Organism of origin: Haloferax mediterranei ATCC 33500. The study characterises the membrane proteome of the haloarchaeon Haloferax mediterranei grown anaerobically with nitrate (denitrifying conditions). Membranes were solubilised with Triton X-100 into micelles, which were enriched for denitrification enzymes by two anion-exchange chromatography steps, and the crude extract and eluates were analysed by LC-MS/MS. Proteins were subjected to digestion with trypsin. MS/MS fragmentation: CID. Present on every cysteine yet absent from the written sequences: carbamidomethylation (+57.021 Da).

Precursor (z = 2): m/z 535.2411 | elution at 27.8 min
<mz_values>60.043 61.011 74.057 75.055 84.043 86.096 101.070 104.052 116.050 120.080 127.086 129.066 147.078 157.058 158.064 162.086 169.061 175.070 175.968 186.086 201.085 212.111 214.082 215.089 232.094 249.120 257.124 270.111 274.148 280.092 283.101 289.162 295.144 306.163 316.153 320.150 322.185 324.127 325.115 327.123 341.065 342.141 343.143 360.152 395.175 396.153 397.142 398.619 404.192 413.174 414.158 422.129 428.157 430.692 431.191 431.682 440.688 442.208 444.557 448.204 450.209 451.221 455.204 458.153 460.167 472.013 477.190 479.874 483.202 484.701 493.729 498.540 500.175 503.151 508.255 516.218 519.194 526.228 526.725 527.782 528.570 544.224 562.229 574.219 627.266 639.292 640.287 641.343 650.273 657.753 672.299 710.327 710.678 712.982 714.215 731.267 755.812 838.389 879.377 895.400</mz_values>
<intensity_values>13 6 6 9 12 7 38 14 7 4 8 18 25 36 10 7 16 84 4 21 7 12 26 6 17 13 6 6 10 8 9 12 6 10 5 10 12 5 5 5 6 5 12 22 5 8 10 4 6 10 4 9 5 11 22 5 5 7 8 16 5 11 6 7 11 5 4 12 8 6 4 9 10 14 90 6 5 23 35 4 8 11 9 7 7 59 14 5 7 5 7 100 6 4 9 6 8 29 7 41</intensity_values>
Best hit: SSGQAMGEFR [99%]
Mass error: +1.7 ppm
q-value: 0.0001
Source protein: Sec-independent protein translocase protein TatA (tatA, I3R3D3)
Organism: Haloferax mediterranei
Residues the ladder does not order: F9-R10
Marked peaks: 322.185 y(2) | 451.221 y(3) | 508.255 y(4) | 639.292 y(5) | 320.150 y(5)++ | 710.327 y(6) | 838.389 y(7) | 895.400 y(8) | 448.204 y(8)++ | 175.070 b(2) | 232.094 b(3) | 360.152 b(4) | 431.191 b(5) | 562.229 b(6) | 483.202 y(9)-NH3++ | 157.058 b(2)-H2O | 214.082 b(3)-H2O | 342.141 b(4)-H2O | 413.174 b(5)-H2O | 414.158 b(5)-NH3 | 544.224 b(6)-H2O | 731.267 b(8)-NH3 | 147.078 a(2) | 526.228 prec-H2O++ | 526.725 prec-NH3++ | 186.086 internal GQ | 257.124 internal GQA | 101.070 immonium Q | 104.052 immonium M | 120.080 immonium F